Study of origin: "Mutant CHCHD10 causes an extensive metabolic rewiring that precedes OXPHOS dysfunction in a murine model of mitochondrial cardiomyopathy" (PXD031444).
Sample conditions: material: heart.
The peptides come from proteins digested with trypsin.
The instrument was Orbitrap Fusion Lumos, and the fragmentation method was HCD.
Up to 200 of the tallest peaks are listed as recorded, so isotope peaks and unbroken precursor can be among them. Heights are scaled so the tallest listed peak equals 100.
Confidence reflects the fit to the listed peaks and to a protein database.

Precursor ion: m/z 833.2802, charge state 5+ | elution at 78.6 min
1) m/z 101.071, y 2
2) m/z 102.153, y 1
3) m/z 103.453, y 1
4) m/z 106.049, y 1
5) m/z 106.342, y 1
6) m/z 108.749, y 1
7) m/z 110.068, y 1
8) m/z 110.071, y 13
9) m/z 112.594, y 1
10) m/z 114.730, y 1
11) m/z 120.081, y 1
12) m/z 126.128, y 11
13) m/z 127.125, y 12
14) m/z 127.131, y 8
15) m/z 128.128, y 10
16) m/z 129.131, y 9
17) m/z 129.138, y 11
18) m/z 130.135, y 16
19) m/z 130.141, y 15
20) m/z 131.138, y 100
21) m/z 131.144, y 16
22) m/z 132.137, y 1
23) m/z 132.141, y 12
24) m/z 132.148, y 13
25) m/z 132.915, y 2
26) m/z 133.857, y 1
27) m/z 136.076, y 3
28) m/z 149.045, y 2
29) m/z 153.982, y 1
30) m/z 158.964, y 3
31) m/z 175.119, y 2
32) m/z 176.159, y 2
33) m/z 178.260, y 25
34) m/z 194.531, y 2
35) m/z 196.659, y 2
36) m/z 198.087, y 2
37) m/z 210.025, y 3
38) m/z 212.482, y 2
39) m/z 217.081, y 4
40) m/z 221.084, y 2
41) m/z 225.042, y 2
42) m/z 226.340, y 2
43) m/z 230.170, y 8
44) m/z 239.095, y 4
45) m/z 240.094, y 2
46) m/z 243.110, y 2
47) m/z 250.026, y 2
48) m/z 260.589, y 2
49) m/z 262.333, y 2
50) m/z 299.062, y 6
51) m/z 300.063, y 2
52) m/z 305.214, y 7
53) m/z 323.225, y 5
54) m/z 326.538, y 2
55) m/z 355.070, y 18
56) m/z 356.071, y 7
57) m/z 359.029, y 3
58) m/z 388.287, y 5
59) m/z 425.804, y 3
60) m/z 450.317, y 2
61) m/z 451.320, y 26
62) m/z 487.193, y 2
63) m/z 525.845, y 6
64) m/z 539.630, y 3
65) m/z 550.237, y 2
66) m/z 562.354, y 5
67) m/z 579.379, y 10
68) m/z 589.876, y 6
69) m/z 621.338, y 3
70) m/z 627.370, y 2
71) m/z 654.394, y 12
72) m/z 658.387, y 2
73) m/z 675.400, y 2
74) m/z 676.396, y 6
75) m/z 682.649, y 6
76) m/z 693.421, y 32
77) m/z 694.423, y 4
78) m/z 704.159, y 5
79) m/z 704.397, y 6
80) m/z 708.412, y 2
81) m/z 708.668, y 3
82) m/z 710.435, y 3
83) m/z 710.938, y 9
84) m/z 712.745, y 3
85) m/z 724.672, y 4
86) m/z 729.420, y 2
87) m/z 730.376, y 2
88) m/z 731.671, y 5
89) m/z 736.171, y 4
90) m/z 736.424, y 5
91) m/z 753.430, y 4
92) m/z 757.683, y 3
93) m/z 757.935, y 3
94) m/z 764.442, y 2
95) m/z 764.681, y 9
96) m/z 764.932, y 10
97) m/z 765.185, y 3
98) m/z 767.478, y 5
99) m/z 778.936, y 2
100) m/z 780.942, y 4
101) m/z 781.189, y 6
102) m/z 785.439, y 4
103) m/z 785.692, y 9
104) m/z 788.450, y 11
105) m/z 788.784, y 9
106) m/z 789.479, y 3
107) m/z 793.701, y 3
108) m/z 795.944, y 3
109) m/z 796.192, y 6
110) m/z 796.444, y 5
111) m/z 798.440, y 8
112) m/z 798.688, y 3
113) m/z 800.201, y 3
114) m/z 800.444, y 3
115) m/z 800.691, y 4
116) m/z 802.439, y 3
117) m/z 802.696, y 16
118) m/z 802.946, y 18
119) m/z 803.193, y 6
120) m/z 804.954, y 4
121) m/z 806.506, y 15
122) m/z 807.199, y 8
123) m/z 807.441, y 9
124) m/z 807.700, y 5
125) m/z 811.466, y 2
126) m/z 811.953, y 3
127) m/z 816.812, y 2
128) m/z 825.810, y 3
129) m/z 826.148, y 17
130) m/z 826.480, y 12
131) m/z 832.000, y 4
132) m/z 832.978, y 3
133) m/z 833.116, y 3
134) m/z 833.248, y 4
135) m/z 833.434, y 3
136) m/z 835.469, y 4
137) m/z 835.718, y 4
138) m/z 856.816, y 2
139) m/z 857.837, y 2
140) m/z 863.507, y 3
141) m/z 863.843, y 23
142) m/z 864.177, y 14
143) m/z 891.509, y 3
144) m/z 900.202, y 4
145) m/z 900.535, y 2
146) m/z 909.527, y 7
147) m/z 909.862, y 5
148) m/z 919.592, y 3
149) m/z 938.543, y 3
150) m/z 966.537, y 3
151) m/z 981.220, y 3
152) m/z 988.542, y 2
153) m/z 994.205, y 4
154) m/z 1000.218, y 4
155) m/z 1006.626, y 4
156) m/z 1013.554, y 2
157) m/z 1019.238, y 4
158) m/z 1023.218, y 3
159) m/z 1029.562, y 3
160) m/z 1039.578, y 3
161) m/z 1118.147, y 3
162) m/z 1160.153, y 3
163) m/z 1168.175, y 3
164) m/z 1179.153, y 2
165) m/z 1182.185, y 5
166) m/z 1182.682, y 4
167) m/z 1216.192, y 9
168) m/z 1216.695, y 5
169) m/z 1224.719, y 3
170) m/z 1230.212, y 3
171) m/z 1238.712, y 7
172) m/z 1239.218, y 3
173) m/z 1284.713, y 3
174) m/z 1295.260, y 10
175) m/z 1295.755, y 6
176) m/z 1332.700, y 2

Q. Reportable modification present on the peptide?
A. Yes, it has a TMTpro tag on the N-terminus, a TMTpro tag on K1 and a TMTpro tag on K28.

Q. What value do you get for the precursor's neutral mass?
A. Applying (m/z − 1.00728) × 5 yields 4161.365 Da.

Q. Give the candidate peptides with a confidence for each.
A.
1) (+304.21)-K(+304.21)LAEQELIETSERVQLLHSQNTSLINQK(+304.21)	very high

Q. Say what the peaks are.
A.
immonium Q: 101.071
immonium H: 110.071
reporter: 126.128
reporter: 127.125
reporter: 127.131
reporter: 128.128
reporter: 129.131
reporter: 129.138
reporter: 130.135
reporter: 130.141
reporter: 131.138
reporter: 131.144
reporter: 132.137
reporter: 132.141
reporter: 132.148
internal-SE: 217.081
internal-QN: 243.110
intact tag: 305.214
b2++: 425.804
y1: 451.320
b4++: 525.845
y2-NH3: 562.354
y2: 579.379
b5++: 589.876
b6++: 654.394
y15+++: 676.396
y3: 693.421
y3 13C: 694.423
b7++: 710.938
b13+++: 712.745
b8++: 767.478
b15+++: 788.450
b15+++ 13C: 788.784
y4-NH3: 789.479
y18+++: 800.444
y4: 806.506
b16+++: 826.148
b16+++ 13C: 826.480
y12-NH3++: 835.469
b17+++: 863.843
b17+++ 13C: 864.177
y13-H2O++: 891.509
b18+++: 909.527
b18+++ 13C: 909.862
y5: 919.592
b19+++: 938.543
b20+++: 981.220
y6: 1006.626
b21+++: 1019.238
b14++: 1118.147
b15++: 1182.185
b15++ 13C: 1182.682
b16-NH3++: 1230.212
b16++: 1238.712
b16++ 13C: 1239.218
b17++: 1295.260
b17++ 13C: 1295.755

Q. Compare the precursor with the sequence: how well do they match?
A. The expected m/z is 833.2789, making the error +1.6 ppm.